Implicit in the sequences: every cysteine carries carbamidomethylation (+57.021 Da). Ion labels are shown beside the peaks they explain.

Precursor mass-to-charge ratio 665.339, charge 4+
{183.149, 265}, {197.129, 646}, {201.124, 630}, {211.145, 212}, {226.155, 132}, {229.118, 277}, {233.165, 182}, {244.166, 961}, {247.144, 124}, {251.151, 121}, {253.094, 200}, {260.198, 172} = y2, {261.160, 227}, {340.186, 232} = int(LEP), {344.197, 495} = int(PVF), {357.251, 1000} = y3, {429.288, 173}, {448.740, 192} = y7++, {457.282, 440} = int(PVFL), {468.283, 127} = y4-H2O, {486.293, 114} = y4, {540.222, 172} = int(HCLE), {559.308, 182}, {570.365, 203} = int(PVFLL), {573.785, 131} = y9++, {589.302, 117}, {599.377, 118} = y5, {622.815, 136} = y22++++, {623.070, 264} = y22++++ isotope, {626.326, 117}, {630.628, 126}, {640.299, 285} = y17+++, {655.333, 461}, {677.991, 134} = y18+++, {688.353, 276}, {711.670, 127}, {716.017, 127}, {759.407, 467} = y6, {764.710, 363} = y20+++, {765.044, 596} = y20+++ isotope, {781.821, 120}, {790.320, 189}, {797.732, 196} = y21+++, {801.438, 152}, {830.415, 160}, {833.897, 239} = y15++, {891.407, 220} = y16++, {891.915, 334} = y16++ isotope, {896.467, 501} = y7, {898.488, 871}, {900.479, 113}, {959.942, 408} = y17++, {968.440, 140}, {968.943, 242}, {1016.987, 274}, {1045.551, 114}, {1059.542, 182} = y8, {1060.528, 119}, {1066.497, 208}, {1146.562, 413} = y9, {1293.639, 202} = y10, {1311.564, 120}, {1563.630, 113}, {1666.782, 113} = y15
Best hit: AVPVFLLHDGGGTTFSYHCLEPLK (prob. 99%)
Mods: only the fixed ones
Molecular formula: C123H184N30O34S
Matched intensity: 50%
Cleavages seen: 16 of 23
Precursor neutral mass: 2657.327 Da
Order not fixed by the main ion series: A1-V2, F5-L6, G10-T14, L23-K24
Looks chimeric with: DLEGPGMSCFPLEVTDPK [z=3] - 229.12 (b2), 244.17 (y2), 559.31 (y5), 688.35 (y6), 801.44 (y7), 898.49 (y8), 1045.55 (y9)

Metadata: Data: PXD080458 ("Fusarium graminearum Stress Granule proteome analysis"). The sample material stems from Fusarium graminearum. Conditions of this sample: extract: stress granule-enriched fraction. Cleaved with trypsin. Spectra from Q Exactive.